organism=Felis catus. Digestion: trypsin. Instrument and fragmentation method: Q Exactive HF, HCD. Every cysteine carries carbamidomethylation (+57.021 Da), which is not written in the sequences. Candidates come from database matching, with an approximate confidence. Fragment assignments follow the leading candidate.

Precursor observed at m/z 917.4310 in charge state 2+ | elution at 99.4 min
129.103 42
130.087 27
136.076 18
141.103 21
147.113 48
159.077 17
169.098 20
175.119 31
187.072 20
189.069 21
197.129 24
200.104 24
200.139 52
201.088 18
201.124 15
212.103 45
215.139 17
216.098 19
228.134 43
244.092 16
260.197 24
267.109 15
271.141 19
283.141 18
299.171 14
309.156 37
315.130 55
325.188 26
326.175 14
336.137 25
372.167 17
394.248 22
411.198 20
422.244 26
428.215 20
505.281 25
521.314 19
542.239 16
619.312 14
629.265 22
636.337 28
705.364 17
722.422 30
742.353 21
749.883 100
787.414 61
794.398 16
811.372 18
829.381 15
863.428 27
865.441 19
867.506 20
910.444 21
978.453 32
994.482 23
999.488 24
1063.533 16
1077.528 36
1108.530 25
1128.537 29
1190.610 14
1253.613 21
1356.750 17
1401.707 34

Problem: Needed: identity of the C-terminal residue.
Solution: Lysine, K.

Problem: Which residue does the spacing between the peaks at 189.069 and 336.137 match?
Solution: Spacing 147.068 -> phenylalanine (F), residue mass 147.068.

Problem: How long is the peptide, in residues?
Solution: Length: 17 residues.

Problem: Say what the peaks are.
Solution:
| m/z | ion |
|---|---|
| 147.113 | y1 |
| 260.197 | y2 |
| 505.281 | y4 |
| 705.364 | y6 |
| 863.428 | y8 |
| 978.453 | y9 |
| 1077.528 | y10 |
| 1190.610 | y11 |
| 1401.707 | y13 |
| 749.883 | y14²⁺ |
| 189.069 | b2 |
| 336.137 | b3 |
| 129.103 | y1-H2O |
| 130.087 | y1-NH3 |
| 309.156 | int. PPN |
| 315.130 | int. AEN |
| 325.188 | int. PNI |
| 422.244 | int. PPNI |
| 636.337 | int. PPNIVD |

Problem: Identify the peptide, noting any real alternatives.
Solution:
#1 MGFPPNIVDSAAENMIK (very likely, 90%)

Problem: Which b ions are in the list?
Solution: b2 and b3.

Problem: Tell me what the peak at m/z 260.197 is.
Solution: m/z 260.197 is y2: the last 2 residues (IK), charge 1+.

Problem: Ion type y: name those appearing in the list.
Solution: y1, y2, y4, y6, y8, y9, y10, y11, y13 and y14.

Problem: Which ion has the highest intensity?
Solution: m/z 749.883 represents y14²⁺, namely the last 14 residues (PPNIVDSAAENMIK), charge 2+.